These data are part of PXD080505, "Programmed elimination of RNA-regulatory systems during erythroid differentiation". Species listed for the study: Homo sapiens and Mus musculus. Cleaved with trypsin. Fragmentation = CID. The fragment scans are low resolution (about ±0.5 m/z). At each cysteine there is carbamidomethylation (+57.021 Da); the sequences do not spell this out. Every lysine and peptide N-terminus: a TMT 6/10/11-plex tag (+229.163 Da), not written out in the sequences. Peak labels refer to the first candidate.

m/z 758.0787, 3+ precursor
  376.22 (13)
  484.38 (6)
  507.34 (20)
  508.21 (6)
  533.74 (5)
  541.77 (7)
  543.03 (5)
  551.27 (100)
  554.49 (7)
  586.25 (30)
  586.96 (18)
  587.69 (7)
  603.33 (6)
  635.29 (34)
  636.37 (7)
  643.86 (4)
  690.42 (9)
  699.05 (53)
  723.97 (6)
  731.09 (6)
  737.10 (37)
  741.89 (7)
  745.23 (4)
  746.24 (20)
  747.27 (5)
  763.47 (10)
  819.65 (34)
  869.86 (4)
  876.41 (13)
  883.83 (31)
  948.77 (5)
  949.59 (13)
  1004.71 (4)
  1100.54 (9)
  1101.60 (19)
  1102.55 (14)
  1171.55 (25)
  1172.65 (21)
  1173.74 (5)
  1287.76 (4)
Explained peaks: 376.22: y1, 507.34: y2, 635.29: y3, 763.47: y4, 876.41: y5, 1101.60: y7, 586.96: y8^2+, 1287.76: y9, 603.33: b3, 690.42: b4, 1100.54: b8, 1171.55: b9, 586.25: b9^2+, 699.05: b11^2+, 819.65: b13^2+, 883.83: b14^2+, 541.77: b8-H2O^2+, 551.27: b8^2+ or y7^2+, 746.24: b12-H2O^2+ or y4-NH3, 508.21: y2 M+1, 636.37: y3 M+1, 1102.55: y7 M+1
Peptide: LM[Oxidation]ISHSADAPQIQQMK (prob. 0.99)
Formula: C92[13C]8H168N24[15N]2O29S2 | Calculated monoisotopic mass: 2271.2121 Da | Intensity explained: 76% | From protein: Spectrin alpha chain, erythrocytic 1 (Spta1, P08032) | Species: Mus musculus | Precursor neutral mass: 2271.214 Da | Order not shown by the fragments: L1-I3, H5-A7, P10-Q11